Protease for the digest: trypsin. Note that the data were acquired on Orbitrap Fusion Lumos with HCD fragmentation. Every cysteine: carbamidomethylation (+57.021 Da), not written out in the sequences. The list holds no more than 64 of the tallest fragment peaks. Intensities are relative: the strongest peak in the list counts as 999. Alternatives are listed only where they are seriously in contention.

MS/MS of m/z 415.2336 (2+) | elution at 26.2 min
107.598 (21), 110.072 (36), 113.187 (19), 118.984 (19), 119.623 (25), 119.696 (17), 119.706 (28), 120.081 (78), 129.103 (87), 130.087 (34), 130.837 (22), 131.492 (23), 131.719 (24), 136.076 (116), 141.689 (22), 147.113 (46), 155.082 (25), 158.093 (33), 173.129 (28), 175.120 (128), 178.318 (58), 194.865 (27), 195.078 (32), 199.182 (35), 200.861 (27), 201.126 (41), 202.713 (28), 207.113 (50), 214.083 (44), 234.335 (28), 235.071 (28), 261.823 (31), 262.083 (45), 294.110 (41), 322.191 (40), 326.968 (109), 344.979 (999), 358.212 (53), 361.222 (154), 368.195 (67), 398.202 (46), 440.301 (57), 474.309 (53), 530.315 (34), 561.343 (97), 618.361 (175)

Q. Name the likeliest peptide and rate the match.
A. NPGSLSVR, 99%

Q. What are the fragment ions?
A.
- y1-NH3, 158.093
- y1, 175.120
- b2-NH3, 195.078
- y7^2, 358.212
- y3, 361.222
- y4, 474.309
- y5, 561.343
- y6, 618.361